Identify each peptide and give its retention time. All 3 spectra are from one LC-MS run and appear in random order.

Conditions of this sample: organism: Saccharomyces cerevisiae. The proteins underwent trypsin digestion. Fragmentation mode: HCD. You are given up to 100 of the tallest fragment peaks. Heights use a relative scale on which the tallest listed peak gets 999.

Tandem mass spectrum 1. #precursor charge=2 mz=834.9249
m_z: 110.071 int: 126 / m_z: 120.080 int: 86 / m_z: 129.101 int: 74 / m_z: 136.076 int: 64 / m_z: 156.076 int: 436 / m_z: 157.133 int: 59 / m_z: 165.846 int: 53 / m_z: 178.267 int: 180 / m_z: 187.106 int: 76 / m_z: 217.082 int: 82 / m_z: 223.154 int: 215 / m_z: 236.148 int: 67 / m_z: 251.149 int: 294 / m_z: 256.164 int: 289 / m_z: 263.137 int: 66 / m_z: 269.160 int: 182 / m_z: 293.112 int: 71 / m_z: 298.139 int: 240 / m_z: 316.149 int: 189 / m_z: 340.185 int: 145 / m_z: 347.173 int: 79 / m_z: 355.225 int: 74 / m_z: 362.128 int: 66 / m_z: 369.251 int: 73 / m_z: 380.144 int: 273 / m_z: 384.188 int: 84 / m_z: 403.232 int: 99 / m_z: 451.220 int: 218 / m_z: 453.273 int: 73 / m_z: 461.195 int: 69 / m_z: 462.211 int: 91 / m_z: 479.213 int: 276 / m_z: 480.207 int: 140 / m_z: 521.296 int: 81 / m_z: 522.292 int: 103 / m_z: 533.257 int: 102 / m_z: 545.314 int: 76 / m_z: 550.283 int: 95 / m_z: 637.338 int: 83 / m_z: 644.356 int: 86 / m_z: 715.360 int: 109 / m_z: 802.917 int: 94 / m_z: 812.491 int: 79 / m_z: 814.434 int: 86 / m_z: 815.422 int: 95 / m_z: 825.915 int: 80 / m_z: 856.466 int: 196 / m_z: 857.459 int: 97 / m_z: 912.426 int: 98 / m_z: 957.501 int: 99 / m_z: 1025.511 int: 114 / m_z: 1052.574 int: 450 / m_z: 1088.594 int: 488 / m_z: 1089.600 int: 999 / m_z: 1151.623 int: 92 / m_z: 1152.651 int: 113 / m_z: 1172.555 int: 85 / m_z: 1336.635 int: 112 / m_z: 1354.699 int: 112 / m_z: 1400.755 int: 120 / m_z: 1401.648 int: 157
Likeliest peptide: HLNM[Oxidation]TVAELFLDIH
P(correct): 99%
Assignments: 110.071: Imm-H; 120.080: Imm-F; 156.076: y1; 223.154: a2; 251.149: b2; 269.160: y2; 384.188: y3; 802.917: p-CH4SO(2+); 825.915: p-H2O(2+); 912.426: b8; 957.501: y8; 1025.511: b9; 1172.555: b10; 1354.699: y12-CH4SO; 1401.648: y12-NH3
tR = 104.1 min

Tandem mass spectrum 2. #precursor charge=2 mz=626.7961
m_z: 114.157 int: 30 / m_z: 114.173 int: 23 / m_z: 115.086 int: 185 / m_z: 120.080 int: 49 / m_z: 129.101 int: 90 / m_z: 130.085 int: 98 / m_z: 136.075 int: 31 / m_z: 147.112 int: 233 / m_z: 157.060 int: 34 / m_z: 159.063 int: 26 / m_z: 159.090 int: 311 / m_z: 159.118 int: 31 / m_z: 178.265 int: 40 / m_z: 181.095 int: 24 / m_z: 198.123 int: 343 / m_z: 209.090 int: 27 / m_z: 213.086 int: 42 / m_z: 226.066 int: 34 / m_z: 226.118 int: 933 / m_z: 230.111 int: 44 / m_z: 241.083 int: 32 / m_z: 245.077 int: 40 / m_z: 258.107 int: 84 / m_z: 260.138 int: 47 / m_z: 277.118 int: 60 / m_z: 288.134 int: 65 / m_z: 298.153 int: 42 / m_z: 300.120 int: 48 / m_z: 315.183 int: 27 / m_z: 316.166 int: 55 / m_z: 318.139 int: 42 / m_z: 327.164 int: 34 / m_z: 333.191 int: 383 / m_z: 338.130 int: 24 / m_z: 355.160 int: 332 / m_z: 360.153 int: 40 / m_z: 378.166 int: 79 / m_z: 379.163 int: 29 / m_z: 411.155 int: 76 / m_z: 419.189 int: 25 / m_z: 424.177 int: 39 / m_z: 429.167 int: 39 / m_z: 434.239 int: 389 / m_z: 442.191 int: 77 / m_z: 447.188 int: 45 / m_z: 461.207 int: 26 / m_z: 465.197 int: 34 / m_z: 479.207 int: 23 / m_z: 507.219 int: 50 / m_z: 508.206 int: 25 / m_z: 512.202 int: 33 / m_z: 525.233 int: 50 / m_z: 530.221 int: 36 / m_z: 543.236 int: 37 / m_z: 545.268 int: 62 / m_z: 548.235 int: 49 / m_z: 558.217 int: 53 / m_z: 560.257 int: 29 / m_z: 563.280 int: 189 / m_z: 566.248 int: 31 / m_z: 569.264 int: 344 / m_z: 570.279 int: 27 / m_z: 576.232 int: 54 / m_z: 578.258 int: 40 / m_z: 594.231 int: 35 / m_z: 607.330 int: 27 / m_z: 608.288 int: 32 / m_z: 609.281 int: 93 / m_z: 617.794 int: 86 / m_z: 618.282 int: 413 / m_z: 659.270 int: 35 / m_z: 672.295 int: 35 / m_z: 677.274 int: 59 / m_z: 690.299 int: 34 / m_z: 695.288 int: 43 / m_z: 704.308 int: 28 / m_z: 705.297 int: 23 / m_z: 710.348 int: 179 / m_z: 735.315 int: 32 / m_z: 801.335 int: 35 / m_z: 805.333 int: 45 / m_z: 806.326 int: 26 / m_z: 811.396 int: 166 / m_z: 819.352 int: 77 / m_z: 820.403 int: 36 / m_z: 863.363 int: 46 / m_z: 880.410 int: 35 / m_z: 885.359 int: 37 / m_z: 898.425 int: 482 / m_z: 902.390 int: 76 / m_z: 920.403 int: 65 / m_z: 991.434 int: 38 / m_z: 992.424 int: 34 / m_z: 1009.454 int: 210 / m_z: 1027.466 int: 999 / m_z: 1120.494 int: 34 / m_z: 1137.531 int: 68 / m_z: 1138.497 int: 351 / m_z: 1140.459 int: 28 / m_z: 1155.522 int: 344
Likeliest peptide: PQESTFETWK
P(correct): 99%
Assignments: 120.080: Imm-F; 129.101: y1-H2O; 130.085: y1-NH3; 147.112: y1; 159.090: Imm-W; 198.123: a2; 209.090: b2-NH3; 226.118: b2; 230.111: QE-CO internal; 258.107: QE internal; 260.138: TW-CO internal; 277.118: FE internal; 288.134: TW internal; 315.183: y2-H2O; 316.166: y2-NH3; 327.164: a3; 333.191: y2; 338.130: b3-NH3; 355.160: b3; 360.153: TFE-H2O internal; 378.166: TFE internal; 424.177: b4-H2O; 434.239: y3; 442.191: b4; 465.197: ESTF internal; 525.233: b5-H2O; 543.236: b5; 545.268: y4-H2O; 563.280: y4; 569.264: y9-H2O(2+); 578.258: y9(2+); 617.794: p-H2O(2+); 618.282: p-NH3(2+); 672.295: b6-H2O; 690.299: b6; 710.348: y5; 801.335: b7-H2O; 811.396: y6; 819.352: b7; 880.410: y7-H2O; 898.425: y7; 902.390: b8-H2O; 920.403: b8; 1009.454: y8-H2O; 1027.466: y8; 1137.531: y9-H2O; 1138.497: y9-NH3; 1155.522: y9
tR = 97.9 min

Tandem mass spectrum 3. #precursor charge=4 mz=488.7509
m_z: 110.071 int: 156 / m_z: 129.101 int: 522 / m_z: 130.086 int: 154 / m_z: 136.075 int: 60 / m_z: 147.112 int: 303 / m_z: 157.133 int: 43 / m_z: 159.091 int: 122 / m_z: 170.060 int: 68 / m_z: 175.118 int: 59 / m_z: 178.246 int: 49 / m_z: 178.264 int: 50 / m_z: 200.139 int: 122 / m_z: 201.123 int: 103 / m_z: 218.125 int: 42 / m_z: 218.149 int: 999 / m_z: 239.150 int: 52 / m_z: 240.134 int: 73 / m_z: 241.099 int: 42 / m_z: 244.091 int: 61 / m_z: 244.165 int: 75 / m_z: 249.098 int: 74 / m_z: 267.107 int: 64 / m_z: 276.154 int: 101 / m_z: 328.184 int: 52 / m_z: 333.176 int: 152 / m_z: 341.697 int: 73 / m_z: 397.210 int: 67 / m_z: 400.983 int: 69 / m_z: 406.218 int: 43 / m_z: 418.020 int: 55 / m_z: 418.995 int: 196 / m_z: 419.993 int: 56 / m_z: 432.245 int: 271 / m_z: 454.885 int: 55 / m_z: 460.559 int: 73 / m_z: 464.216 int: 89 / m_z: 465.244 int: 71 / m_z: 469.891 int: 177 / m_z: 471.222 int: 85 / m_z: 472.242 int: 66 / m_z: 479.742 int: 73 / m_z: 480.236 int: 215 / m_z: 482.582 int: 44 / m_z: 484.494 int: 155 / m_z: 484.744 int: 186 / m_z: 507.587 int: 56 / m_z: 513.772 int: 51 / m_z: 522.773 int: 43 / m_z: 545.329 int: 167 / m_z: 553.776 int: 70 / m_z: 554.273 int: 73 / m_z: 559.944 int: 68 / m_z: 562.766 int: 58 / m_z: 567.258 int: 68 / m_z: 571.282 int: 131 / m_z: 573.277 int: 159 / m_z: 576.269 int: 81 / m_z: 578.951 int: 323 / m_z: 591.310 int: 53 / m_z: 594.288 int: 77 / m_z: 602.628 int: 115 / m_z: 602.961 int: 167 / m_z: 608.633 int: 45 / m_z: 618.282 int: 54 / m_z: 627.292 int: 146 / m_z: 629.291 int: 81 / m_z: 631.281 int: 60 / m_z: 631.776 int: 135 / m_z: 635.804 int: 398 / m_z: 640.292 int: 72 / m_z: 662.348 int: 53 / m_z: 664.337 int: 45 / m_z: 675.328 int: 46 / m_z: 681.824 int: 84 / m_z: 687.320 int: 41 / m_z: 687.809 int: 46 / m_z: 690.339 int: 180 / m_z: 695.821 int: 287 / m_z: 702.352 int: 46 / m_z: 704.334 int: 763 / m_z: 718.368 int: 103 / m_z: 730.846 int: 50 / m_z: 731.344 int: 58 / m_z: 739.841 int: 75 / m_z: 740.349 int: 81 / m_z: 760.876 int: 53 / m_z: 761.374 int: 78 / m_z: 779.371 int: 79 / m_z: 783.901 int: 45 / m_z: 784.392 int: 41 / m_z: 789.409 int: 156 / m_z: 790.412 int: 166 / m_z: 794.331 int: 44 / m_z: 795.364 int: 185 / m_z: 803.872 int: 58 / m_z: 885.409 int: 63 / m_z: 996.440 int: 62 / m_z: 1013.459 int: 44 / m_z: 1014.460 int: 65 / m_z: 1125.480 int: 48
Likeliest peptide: KQEQDQIRN[Deamidated]EHIVDAK
P(correct): 95%
Assignments: 110.071: Imm-H; 129.101: y1-H2O; 130.086: y1-NH3; 147.112: y1; 200.139: y2-H2O; 201.123: y2-NH3; 218.149: y2; 239.150: b2-H2O; 240.134: b2-NH3; 244.091: QD internal; 249.098: EH-H2O internal; 267.107: EH internal; 328.184: IVD internal; 333.176: y3; 341.697: y6(2+); 397.210: y7-H2O(2+); 406.218: y7(2+); 432.245: y4; 465.244: HIVD internal; 469.891: b11(3+); 484.494: p-NH3(4+); 484.744: p-NH3(4+) isotope; 507.587: b12(3+); 513.772: b8(2+); 545.329: y5; 562.766: b9-NH3(2+); 571.282: b9(2+); 578.951: b14(3+); 602.628: b15(3+); 602.961: b15(3+) isotope; 608.633: y15(3+); 627.292: b10-NH3(2+); 629.291: b5; 635.804: b10(2+); 662.348: y11(2+); 695.821: b11-NH3(2+); 704.334: b11(2+); 760.876: b12(2+); 761.374: b12(2+) isotope; 783.901: y13(2+)
tR = 53.0 min